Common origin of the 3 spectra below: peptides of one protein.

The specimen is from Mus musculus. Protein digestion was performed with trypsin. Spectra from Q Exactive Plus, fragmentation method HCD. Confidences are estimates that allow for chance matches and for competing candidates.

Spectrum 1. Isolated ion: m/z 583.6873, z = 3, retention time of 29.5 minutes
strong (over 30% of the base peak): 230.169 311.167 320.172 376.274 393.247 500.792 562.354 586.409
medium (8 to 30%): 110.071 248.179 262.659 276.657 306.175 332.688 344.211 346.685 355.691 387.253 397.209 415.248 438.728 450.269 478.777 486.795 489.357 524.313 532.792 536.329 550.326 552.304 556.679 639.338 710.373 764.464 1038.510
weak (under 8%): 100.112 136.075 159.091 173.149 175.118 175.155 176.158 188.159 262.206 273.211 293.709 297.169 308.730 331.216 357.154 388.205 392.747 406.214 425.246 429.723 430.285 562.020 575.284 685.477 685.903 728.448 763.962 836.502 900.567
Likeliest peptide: [TMT6plex]-M[Oxidation]K[TMT6plex]DNTVPLK[TMT6plex]
How sure: very high, 98%
Next best: none
Ion assignments: 562.354 is parent-CH4SO 3+, 586.409 is y3, 230.169 is cleaved tag, 376.274 is y1, 489.357 is y2, 532.792 is b5 2+, 685.477 is y4, 425.246 is b3 2+, 293.709 is y3 2+, 900.567 is y6

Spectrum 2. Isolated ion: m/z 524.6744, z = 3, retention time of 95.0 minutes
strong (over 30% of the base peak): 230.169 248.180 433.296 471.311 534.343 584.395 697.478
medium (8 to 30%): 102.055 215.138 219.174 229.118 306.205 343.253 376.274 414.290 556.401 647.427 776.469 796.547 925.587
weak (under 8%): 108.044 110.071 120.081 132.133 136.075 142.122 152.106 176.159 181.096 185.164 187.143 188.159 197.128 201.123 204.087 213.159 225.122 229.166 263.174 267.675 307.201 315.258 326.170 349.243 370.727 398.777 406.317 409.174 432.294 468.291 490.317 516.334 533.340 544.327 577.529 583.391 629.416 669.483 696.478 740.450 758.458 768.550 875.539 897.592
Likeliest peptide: [TMT6plex]-LAGILVELTGK[TMT6plex]
How sure: very high, 99%
Next best: none
Ion assignments: 697.478 is b5, 584.395 is b4, 433.296 is y2, 534.343 is y3, 471.311 is b3, 230.169 is cleaved tag, 925.587 is b7, 376.274 is y1, 556.401 is a4, 796.547 is b6, 647.427 is y4, 229.118 is int VE, 215.138 is int LT, 102.055 is E immonium, 343.253 is b1, 776.469 is y5, 414.290 is b2, 315.258 is a1, 758.458 is y5-H2O, 267.675 is y3 2+, 669.483 is a5, 185.164 is int LV-CO, 201.123 is int VE-CO, 197.128 is int LT-H2O, 629.416 is y4-H2O, 187.143 is int LT-CO, 213.159 is int LV, 516.334 is y3-H2O, 768.550 is a6, 875.539 is y6, 897.592 is a7

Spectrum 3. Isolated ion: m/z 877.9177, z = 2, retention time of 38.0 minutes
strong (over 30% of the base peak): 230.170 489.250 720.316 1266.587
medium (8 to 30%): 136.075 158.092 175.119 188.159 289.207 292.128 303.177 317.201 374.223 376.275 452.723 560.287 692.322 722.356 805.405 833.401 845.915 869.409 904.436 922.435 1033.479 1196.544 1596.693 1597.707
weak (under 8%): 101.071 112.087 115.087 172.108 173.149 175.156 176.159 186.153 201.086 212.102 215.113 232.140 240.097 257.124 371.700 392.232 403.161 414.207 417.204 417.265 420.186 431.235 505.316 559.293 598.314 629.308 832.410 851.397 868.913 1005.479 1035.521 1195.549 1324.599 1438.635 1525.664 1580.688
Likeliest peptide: [TMT6plex]-SGDAC[Carbamidomethyl]IAEYQQAGR
How sure: very high, 99%
Next best: none
Ion assignments: 230.170 is cleaved tag, 489.250 is b3, 1266.587 is y11, 720.316 is b5, 1033.479 is b8, 175.119 is y1, 722.356 is y6, 136.075 is Y immonium, 833.401 is b6, 904.436 is b7, 317.201 is b1, 158.092 is y1-NH3, 869.409 is parent-NH3 2+, 560.287 is b4, 692.322 is a5, 922.435 is y8, 1196.544 is b9, 289.207 is a1, 292.128 is int YQ, 303.177 is y3, 374.223 is b2, 805.405 is a6, 1438.635 is y13, 101.071 is Q immonium, 257.124 is int QQ, 201.086 is int AE, 1195.549 is y10, 868.913 is parent-H2O 2+, 232.140 is y2, 215.113 is y2-NH3, 1035.521 is y9, 431.235 is y4, 851.397 is y7, 559.293 is y5, 112.087 is R-NH3 immonium, 420.186 is int YQQ, 1005.479 is a8, 1324.599 is b10, 414.207 is y4-NH3

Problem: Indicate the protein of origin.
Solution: Bifunctional ligase/repressor BirA (birA, P06709, Escherichia coli).

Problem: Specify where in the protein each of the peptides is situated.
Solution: MKDNTVPLK (1-9), SGDACIAEYQQAGR (103-116), LAGILVELTGK (184-194).

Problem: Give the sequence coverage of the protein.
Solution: Residue count: 34 covered of 321 total (11%).